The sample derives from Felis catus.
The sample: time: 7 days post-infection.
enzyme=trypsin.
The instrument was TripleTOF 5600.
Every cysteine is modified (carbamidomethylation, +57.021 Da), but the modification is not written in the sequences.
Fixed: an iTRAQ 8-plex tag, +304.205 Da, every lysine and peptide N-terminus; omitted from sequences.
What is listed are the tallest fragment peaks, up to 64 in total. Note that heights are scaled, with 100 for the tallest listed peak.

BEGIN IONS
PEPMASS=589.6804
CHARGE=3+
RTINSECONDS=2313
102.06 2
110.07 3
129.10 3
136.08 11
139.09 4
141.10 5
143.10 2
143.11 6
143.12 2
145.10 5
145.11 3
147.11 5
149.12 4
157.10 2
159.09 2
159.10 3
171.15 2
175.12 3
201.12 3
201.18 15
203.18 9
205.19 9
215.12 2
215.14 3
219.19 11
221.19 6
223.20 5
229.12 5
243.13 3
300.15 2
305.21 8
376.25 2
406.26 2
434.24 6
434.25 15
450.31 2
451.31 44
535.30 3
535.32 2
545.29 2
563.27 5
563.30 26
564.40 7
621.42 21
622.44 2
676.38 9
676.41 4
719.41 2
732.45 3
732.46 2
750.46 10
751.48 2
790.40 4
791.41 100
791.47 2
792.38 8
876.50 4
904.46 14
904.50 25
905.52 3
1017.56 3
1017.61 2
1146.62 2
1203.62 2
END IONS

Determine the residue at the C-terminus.
K = lysine.

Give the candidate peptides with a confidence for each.
EEIDIIEGIK
How sure: firm

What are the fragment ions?
y1 = 451.31, y2 = 564.40, y3 = 621.42, y4 = 750.46, b1 = 434.25, b2 = 563.30, b3 = 676.38, b4 = 791.41, b5 = 904.50, b7 = 1146.62, b8 = 1203.62, y4-H2O = 732.46, b2-H2O = 545.29, a1 = 406.26, a2 = 535.30, a5 = 876.50, int. EI-CO = 215.14, int. EI = 243.13, int. IEG = 300.15, intact tag = 305.21

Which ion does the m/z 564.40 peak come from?
m/z 564.40, ion y2, the last 2 residues (IK), charge 1+.

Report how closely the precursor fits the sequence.
-5.3 ppm, based on a calculated m/z of 589.6835.